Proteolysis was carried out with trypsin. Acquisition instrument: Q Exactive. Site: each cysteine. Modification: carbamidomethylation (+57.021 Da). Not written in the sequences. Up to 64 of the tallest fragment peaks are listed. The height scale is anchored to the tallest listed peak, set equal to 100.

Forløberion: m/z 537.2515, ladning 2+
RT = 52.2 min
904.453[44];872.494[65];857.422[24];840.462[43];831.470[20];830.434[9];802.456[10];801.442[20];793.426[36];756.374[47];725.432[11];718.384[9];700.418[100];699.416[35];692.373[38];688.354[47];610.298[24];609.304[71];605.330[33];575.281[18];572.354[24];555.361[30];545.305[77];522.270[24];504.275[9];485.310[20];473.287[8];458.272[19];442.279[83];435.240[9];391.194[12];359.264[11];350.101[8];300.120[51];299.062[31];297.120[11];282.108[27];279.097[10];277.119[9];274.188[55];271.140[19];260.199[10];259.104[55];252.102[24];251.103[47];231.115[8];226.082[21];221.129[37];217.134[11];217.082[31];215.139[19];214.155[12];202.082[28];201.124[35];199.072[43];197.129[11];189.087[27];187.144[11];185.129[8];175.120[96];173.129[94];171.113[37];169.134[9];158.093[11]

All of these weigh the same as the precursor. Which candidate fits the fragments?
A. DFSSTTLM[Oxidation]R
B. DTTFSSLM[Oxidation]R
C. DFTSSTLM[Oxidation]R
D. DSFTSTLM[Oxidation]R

The peptide is DTTFSSLM[Oxidation]R (B). Totals of matched b and y ions: 2 for A, 7 for B, 2 for C and 2 for D.

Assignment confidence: high
Peak identities: y1 at 175.120 | y5-CH4SO at 545.305 | y5 at 609.304 | b3-H2O at 300.120 | y6 at 756.374 | b2-H2O at 199.072 | y6-CH4SO at 692.373 | y7-CH4SO at 793.426 | b2 at 217.082 | a2 at 189.087 | y7 at 857.422 | y4 at 522.270 | y4-CH4SO at 458.272 | y1-NH3 at 158.093 | y3 at 435.240